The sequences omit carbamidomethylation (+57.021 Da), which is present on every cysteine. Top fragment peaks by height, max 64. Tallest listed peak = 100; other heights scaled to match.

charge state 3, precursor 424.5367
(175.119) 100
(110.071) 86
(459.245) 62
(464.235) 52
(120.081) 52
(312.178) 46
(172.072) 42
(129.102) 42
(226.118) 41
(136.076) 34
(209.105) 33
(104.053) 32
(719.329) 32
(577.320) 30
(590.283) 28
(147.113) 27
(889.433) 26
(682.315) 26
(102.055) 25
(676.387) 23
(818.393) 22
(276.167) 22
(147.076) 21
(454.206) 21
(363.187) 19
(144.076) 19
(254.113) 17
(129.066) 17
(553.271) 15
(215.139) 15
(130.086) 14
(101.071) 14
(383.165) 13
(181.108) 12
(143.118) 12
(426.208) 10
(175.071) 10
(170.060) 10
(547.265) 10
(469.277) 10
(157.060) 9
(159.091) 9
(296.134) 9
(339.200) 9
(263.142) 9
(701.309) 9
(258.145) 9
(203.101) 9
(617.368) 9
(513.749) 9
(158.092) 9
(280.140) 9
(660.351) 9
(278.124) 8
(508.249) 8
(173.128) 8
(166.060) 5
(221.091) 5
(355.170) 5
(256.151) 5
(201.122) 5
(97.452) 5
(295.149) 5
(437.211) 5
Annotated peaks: y1 +R at 175.12; y2 +H at 312.18; y3 +F at 459.25; y4 +M at 590.28; y5 +E at 719.33; y6 +V at 818.39; y7 +A at 889.43; y8(2+) +H at 513.75; b2 +SS at 175.07; b4 +AH at 383.17; b5 +A at 454.21; b6 +V at 553.27; b7 +E at 682.32; y1-17 at 158.09; y2-17 at 295.15; b2-18 at 157.06; a2 at 147.08; a4 at 355.17; a5 at 426.21; internal-SAH-18 at 278.12; internal-AHA at 280.14; internal-SAH at 296.13; internal-HAVE at 437.21; E immonium at 102.06; M immonium at 104.05; H immonium at 110.07; F immonium at 120.08
Plausible peptides: {"SSAHAVEMFHR": 0.99}
PTMs: none; Elemental formula: C54H82N18O16S; Observed mass: 1270.588 Da

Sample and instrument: The peptides come from proteins digested with trypsin. Instrument of acquisition: Q Exactive Plus.